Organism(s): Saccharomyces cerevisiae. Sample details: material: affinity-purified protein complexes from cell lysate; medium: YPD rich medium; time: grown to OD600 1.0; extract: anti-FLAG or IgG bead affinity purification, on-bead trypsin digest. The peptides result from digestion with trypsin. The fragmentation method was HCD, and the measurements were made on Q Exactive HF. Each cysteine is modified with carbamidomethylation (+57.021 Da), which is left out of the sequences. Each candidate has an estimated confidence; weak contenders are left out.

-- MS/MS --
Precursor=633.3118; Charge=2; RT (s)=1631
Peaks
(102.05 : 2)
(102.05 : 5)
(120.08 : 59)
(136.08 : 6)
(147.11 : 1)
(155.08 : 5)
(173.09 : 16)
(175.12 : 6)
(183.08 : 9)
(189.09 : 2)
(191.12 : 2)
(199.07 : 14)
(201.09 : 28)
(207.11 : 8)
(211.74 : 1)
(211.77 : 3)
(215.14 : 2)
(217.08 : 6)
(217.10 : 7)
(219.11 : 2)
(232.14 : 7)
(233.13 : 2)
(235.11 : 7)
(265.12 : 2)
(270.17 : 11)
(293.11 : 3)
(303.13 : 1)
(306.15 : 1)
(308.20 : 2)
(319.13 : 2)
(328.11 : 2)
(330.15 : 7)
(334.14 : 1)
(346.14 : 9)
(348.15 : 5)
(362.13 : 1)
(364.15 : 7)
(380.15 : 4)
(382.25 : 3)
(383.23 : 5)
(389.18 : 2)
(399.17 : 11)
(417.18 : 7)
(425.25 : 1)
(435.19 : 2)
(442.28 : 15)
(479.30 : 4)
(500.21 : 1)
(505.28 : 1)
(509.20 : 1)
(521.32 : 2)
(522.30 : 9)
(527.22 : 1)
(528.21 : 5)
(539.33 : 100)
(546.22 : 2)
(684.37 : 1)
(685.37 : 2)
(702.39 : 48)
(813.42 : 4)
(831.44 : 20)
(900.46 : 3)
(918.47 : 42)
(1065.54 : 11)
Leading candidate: EAFSEYPPLGR (very high, 99%)
Modified residues: none
Calculated mass: 1264.6088 Da
Precursor mass error: +0.2 ppm
Bonds covered: 8 of 10
Organism: Saccharomyces cerevisiae
Termini: one end was not made by the enzyme
Order taken from the database: E1-A2, P8-L9
Peak identities:
102.05	a1
120.08	immonium F
136.08	immonium Y
173.09	a2
175.12	y1
183.08	b2-H2O
189.09	internal-SE-CO
191.12	internal-AF-CO
199.07	internal-SE-H2O
201.09	b2
207.11	internal-FS-CO
217.08	internal-SE
217.10	internal-FS-H2O
219.11	internal-AF
232.14	y2
235.11	internal-FS
265.12	internal-EY-CO
270.17	y5++
293.11	internal-EY
306.15	internal-AFS
308.20	internal-PPL
330.15	b3-H2O
346.14	internal-FSE-H2O
348.15	b3
364.15	internal-FSE
380.15	internal-SEY
417.18	b4-H2O
425.25	y4-NH3
435.19	b4
442.28	y4
522.30	y5-NH3
527.22	internal-FSEY
539.33	y5
546.22	b5-H2O
685.37	y6-NH3
702.39	y6
813.42	y7-H2O
831.44	y7
900.46	y8-H2O
918.47	y8
1065.54	y9